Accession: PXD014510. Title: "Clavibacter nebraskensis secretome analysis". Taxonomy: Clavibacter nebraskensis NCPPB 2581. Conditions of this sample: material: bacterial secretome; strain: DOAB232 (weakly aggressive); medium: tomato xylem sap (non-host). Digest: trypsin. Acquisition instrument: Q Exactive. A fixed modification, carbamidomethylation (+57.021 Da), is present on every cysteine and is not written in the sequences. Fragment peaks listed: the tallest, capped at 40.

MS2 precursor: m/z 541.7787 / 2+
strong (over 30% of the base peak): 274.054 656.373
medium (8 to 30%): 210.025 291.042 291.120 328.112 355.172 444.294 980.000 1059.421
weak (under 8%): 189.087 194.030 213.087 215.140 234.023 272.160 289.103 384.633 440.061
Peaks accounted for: 444.294 y(4), 656.373 y(6) +PD, 213.087 b(2) +DP, 328.112 b(3) +D
Assignment: DPDVPDVAVR - fairly confident, 90%
PTMs: none
Formula: C46H75N13O17
Mass error: +2.3 ppm
Intensity explained: 36%
Bonds covered: 4 of 9
Protein: Secreted protein containg a cellulose-binding domain and an expansin domain (CMN_00144, A0AAI8ZFS2)
Species: Clavibacter nebraskensis